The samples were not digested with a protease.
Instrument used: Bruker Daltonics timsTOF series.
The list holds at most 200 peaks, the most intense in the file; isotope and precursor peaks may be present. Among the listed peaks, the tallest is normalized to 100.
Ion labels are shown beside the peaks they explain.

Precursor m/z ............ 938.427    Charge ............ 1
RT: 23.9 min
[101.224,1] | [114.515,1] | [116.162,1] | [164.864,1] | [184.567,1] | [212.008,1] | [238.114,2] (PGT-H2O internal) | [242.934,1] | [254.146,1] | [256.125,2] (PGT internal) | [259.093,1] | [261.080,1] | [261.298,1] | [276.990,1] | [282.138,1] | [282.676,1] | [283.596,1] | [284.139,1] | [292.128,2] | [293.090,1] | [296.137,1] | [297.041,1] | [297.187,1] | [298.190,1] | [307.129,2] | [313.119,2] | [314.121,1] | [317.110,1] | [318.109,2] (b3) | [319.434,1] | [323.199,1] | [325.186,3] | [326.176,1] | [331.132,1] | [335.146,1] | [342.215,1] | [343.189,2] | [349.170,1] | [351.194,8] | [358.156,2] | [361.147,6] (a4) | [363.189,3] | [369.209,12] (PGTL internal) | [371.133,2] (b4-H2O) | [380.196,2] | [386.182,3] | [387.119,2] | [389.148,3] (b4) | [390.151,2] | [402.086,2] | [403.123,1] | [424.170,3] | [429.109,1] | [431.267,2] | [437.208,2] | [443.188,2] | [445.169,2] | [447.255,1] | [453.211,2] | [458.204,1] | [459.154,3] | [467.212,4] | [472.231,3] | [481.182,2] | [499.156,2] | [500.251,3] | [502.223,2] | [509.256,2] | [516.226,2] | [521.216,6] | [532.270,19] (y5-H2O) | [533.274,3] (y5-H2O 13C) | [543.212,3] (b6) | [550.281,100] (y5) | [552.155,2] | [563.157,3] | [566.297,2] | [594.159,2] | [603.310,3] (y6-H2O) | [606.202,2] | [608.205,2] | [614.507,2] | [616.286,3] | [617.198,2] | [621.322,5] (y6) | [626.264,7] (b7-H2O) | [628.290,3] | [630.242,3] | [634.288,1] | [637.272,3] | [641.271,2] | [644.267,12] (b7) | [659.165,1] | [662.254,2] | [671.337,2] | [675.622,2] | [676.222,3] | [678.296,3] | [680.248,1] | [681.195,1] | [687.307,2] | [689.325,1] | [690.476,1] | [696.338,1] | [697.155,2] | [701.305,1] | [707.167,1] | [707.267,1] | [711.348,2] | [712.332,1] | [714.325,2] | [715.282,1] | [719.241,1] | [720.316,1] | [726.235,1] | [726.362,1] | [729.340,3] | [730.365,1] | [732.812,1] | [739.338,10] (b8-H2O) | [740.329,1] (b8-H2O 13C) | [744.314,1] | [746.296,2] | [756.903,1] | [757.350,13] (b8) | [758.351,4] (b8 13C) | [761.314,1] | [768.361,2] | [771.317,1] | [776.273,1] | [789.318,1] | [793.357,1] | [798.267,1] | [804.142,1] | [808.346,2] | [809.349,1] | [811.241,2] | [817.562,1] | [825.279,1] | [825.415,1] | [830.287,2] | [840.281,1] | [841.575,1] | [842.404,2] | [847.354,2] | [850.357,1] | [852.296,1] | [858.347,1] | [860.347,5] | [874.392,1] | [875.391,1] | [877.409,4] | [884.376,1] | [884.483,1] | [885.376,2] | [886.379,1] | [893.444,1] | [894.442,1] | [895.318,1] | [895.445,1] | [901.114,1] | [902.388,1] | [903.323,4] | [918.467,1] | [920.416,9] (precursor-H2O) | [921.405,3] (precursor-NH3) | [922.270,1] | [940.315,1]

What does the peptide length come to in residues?
Its length is 9 residues.

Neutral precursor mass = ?
It is 937.420 Da, since (m/z − 1.00728) × 1 gives that value.

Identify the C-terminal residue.
Tyrosine, Y.

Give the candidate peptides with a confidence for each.
MEGAPGTLY
Confidence in the match: 0.99